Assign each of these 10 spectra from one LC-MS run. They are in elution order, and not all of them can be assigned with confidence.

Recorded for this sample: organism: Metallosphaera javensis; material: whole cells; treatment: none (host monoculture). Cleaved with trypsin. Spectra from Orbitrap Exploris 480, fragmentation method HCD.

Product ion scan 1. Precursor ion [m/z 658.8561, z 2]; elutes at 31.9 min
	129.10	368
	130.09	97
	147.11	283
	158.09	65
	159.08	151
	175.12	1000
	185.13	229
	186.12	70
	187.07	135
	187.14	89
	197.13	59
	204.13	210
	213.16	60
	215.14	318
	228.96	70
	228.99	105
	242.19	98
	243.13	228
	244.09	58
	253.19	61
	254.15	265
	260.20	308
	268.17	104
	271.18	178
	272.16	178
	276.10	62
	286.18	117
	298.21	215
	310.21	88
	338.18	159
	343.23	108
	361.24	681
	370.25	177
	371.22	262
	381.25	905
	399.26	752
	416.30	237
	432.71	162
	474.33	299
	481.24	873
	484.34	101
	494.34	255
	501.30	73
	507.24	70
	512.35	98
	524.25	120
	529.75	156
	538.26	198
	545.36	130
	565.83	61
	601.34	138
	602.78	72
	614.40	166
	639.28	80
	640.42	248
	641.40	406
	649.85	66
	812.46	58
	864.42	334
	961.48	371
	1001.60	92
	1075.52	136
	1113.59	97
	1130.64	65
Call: DAEGALK(me)LTAEGK (35%)
Interpreted peaks: 129.10 is y1-H2O | 130.09 is y1-NH3 | 147.11 is y1 | 159.08 is a2 | 186.12 is y2-H2O | 187.07 is b2 | 204.13 is y2 | 501.30 is y10^2 | 565.83 is y11^2 | 601.34 is y12^2 | 649.85 is prec-H2O^2 | 812.46 is b8 | 1001.60 is y10 | 1113.59 is b11 | 1130.64 is y11

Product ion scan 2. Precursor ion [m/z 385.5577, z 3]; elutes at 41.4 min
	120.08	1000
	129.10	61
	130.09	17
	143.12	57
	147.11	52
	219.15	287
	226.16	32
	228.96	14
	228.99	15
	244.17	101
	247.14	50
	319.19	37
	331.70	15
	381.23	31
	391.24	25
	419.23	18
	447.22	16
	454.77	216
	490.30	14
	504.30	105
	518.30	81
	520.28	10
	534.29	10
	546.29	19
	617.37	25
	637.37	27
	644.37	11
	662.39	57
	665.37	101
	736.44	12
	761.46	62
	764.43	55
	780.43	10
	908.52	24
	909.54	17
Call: FVFVK(me)EFPK (55%); else FVFVKE(me)FPK (35%)
These differ only in where the modification sits.
Interpreted peaks for the first candidate: 120.08 is Imm-F | 129.10 is y1-H2O | 130.09 is y1-NH3 | 147.11 is y1 | 219.15 is a2 | 226.16 is y2-H2O | 244.17 is y2 | 247.14 is b2 | 331.70 is y5^2 | 381.23 is y6^2 | 391.24 is y3 | 419.23 is int. K(me)EF | 454.77 is y7^2 | 504.30 is y8^2 | 518.30 is int. FVK(me)E | 520.28 is y4 | 644.37 is y5-H2O | 662.39 is y5 | 761.46 is y6 | 764.43 is b6 | 908.52 is y7

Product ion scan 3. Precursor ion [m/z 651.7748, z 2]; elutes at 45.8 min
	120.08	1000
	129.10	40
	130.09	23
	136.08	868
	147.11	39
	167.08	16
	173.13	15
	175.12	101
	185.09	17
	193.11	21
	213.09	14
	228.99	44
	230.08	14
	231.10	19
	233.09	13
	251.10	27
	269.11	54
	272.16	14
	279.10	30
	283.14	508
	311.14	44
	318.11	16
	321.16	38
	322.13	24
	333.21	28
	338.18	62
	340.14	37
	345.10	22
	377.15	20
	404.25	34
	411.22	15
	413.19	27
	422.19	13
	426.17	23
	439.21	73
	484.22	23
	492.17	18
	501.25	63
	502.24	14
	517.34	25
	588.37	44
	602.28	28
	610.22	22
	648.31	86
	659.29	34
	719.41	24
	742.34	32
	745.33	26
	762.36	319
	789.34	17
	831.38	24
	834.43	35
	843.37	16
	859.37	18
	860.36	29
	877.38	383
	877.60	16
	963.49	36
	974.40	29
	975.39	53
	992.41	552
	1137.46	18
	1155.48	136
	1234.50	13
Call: FYDN(deam)NFYYR (99%)
Elemental formula: C63H75N13O18 | Precursor mass error: -0.2 ppm | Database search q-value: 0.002
Interpreted peaks: 120.08 is Imm-F | 136.08 is Imm-Y | 175.12 is y1 | 230.08 is int. N(deam)N | 251.10 is int. YD-CO | 279.10 is int. YD | 283.14 is a2 | 311.14 is b2 | 321.16 is y2-NH3 | 338.18 is y2 | 345.10 is int. DN(deam)N | 377.15 is int. N(deam)NF | 426.17 is b3 | 484.22 is y3-NH3 | 492.17 is int. DN(deam)NF | 501.25 is y3 | 648.31 is y4 | 745.33 is y5-NH3 | 762.36 is y5 | 860.36 is y6-NH3 | 877.38 is y6 | 974.40 is y7-H2O | 975.39 is y7-NH3 | 992.41 is y7 | 1137.46 is y8-H2O | 1155.48 is y8

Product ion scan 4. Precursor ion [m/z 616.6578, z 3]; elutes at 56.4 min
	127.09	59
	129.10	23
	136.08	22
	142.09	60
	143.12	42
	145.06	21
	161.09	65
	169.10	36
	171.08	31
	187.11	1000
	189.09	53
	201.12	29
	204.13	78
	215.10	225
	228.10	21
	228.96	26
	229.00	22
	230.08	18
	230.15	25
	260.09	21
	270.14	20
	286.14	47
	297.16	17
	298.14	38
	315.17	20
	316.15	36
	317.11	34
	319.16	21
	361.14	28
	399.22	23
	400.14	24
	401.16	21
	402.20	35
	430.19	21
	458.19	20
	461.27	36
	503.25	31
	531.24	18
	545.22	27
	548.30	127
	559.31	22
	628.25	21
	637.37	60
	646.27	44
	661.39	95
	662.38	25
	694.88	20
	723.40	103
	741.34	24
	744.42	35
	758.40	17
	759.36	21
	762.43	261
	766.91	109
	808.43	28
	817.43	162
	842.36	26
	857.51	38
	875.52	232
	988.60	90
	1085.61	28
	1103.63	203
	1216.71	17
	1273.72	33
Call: DVTSGDGIDILTISK(me)DGK (80%); else DVTSGDGIDILTISKD(me)GK (10%)
These differ only in where the modification sits.
Interpreted peaks for the first candidate: 129.10 is y1-H2O | 145.06 is int. SG | 161.09 is int. TS-CO | 171.08 is int. TS-H2O | 187.11 is a2 | 189.09 is int. TS | 201.12 is int. VT | 204.13 is y2 | 215.10 is b2 | 230.08 is int. GDG | 230.15 is int. SK(me) | 260.09 is int. SGD | 286.14 is int. DGI | 298.14 is b3-H2O | 315.17 is int. K(me)DG | 316.15 is b3 | 317.11 is int. SGDG | 319.16 is y3 | 361.14 is int. TSGD | 399.22 is int. GIDI | 401.16 is int. DGID | 402.20 is int. SK(me)DG | 461.27 is y4 | 548.30 is y5 | 637.37 is y12^2 | 661.39 is y6 | 694.88 is y13^2 | 723.40 is y14^2 | 744.42 is y7-H2O | 758.40 is y15-NH3^2 | 762.43 is y7 | 766.91 is y15^2 | 808.43 is y16-H2O^2 | 817.43 is y16^2 | 842.36 is b9-H2O | 857.51 is y8-H2O | 875.52 is y8 | 988.60 is y9 | 1085.61 is y10-H2O | 1103.63 is y10 | 1216.71 is y11 | 1273.72 is y12

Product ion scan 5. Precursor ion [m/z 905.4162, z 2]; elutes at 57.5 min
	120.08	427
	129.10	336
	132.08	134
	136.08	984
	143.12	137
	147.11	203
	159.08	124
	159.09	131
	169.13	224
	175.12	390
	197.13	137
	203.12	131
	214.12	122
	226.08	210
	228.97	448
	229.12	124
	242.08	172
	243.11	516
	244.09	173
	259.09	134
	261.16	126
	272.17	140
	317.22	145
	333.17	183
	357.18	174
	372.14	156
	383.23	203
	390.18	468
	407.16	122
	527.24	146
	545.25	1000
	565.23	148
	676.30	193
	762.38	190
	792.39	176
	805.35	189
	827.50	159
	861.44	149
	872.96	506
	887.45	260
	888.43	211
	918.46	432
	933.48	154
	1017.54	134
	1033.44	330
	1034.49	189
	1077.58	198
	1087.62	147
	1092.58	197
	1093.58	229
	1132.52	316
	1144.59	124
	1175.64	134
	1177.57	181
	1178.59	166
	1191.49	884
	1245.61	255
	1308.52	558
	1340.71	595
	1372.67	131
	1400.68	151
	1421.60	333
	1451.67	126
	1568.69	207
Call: N(deam)GSVDSAC(cam)VGVAENMGIK with an M+1 precursor (85%)
Elemental formula: C72H121N21O29S2
Interpreted peaks: 129.10 is y1-H2O | 147.11 is y1 | 242.08 is b3-H2O | 317.22 is y3 | 762.38 is y7 | 861.44 is y8 | 918.46 is y9 | 1017.54 is y10 | 1177.57 is y11

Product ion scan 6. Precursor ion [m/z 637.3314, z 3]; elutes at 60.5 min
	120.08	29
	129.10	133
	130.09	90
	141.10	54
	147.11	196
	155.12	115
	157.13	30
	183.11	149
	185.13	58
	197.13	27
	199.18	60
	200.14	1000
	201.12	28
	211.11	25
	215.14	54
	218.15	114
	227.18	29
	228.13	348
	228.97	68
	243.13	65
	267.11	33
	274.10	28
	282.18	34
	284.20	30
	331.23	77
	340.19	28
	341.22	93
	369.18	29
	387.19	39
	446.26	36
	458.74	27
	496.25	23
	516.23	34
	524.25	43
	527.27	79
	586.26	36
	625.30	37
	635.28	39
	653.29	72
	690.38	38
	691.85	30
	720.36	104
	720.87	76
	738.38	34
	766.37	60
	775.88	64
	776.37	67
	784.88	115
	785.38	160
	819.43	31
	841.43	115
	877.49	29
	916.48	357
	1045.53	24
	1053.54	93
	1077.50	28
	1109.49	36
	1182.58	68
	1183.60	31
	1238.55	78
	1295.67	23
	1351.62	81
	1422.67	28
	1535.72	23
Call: NLIEGSLEHPELMDLAK with an M+1 precursor (99%)
Elemental formula: C83H137N21O28S | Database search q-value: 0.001
Interpreted peaks: 129.10 is y1-H2O | 130.09 is y1-NH3 | 147.11 is y1 | 157.13 is int. LA-CO | 185.13 is int. LA | 199.18 is int. LI-CO | 200.14 is a2 | 201.12 is y2-NH3 | 211.11 is b2-NH3 | 215.14 is int. IE-CO | 218.15 is y2 | 227.18 is int. LI | 228.13 is b2 | 243.13 is int. IE | 267.11 is int. EH | 274.10 is int. EGS | 331.23 is y3 | 340.19 is int. PEL | 387.19 is int. IEGS | 446.26 is y4 | 458.74 is y8^2 | 527.27 is y9^2 | 586.26 is int. PELMD | 690.38 is y6 | 691.85 is y12^2 | 720.36 is y13^2 | 775.88 is y14-H2O^2 | 776.37 is y14-NH3^2 | 784.88 is y14^2 | 785.38 is y14^2 M+1 | 819.43 is y7 | 841.43 is y15^2 | 916.48 is y8 | 1053.54 is y9 | 1182.58 is y10 | 1295.67 is y11

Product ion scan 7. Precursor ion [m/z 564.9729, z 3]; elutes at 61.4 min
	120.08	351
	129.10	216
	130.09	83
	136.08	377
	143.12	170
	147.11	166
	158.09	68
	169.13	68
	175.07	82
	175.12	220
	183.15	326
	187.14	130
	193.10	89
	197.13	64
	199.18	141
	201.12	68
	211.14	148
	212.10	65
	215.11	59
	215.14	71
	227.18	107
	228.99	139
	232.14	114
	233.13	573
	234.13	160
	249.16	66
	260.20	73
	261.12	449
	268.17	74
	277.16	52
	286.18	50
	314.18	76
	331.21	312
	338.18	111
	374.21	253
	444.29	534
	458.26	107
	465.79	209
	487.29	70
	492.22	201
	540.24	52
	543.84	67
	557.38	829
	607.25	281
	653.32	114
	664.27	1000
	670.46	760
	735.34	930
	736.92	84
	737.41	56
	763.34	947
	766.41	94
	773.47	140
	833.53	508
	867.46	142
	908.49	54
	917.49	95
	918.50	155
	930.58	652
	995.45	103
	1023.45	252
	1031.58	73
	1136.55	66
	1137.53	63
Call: no peptide assigned

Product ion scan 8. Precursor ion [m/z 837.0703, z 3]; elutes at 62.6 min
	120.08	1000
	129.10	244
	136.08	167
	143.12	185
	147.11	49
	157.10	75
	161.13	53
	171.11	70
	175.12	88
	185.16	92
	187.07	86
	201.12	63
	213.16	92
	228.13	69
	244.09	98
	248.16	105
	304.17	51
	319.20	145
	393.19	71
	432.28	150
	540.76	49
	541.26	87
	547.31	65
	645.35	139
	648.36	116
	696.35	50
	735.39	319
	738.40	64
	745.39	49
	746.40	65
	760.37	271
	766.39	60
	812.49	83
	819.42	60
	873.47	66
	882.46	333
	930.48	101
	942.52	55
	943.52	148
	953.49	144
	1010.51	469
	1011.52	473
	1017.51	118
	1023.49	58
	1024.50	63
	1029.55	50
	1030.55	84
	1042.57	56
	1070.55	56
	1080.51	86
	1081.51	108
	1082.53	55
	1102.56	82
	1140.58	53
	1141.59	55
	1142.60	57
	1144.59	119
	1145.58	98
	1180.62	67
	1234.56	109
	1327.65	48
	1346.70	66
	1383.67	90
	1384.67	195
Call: TLK(me)LNVEMSNMGC(cam)SGIDGGWGLR (60%); else TLKLNVE(me)MSNMGC(cam)SGIDGGWGLR (20%)
These differ only in where the modification sits.
Interpreted peaks for the first candidate: 175.12 is y1 | 645.35 is y6 | 760.37 is y7 | 812.49 is b7 | 873.47 is y8 | 930.48 is y9 | 943.52 is b8 | 1017.51 is y10 | 1030.55 is b9 | 1144.59 is b10 | 1234.56 is y12

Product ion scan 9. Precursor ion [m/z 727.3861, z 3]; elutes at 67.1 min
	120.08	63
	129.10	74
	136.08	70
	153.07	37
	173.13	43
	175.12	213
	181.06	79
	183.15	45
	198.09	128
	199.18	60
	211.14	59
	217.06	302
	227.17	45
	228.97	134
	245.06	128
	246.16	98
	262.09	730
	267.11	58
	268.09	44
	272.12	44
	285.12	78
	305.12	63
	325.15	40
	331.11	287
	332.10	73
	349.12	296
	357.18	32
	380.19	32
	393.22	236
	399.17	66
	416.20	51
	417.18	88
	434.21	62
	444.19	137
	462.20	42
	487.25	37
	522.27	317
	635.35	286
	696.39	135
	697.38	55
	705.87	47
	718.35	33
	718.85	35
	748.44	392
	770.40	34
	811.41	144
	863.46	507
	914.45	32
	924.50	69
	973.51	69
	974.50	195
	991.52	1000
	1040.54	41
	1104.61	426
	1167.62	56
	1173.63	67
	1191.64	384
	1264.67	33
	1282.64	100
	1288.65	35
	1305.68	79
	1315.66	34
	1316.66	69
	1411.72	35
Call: VGDSSPIIKDGSVIDGGFFIR with an M+1 precursor (90%)
Elemental formula: C98H155N25O31 | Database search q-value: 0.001
Interpreted peaks: 120.08 is Imm-F | 129.10 is a2 | 175.12 is y1 | 272.12 is b3 | 696.39 is y6 | 705.87 is y13^2 | 811.41 is y7 | 924.50 is y8 | 1040.54 is y20^2 | 1167.62 is y11 | 1282.64 is y12

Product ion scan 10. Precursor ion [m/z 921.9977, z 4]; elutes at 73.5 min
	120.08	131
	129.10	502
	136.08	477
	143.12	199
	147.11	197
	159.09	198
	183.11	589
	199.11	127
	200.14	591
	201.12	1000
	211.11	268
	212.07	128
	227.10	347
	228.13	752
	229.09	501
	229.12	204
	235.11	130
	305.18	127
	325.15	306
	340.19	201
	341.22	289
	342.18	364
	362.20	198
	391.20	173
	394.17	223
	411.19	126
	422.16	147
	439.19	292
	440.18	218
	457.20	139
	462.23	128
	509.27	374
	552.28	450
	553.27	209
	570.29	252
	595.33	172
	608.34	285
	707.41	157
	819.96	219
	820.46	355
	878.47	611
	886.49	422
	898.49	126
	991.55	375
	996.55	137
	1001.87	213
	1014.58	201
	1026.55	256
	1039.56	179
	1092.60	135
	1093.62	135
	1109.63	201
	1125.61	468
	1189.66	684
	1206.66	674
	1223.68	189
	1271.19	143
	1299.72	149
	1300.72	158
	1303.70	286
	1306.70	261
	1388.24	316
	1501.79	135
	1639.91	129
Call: EVNNLINIYAEPELK(me)EKWAINPTLGNVVFGSAK (35%); else EVNNLINIYAEPELKEK(me)WAINPTLGNVVFGSAK (35%); else EVNNLINIYAEPELKE(me)KWAINPTLGNVVFGSAK (10%)
These differ only in where the modification sits.
Interpreted peaks for the first candidate: 120.08 is Imm-F | 129.10 is y1-H2O | 136.08 is Imm-Y | 147.11 is y1 | 159.09 is Imm-W | 199.11 is int. PT | 200.14 is y2-H2O | 201.12 is a2 | 211.11 is b2-H2O | 227.10 is int. EP | 228.13 is int. NL | 229.09 is int. NN | 229.12 is b2 | 235.11 is int. YA | 305.18 is y3 | 325.15 is b3-H2O | 340.19 is int. PEL | 341.22 is int. NLI | 342.18 is int. NNL | 362.20 is y4 | 391.20 is int. NIY | 439.19 is b4-H2O | 440.18 is b4-NH3 | 457.20 is b4 | 462.23 is int. NIYA | 509.27 is y5 | 552.28 is b5-H2O | 570.29 is b5 | 595.33 is y12^2 | 608.34 is y6 | 707.41 is y7 | 878.47 is y9 | 991.55 is y10 | 1026.55 is b27^3 | 1092.60 is y11 | 1093.62 is y20^2 | 1189.66 is y12 | 1206.66 is y22^2 | 1271.19 is y23^2 | 1303.70 is y13 | 1306.70 is y24^2 | 1388.24 is y25^2 | 1501.79 is y27^2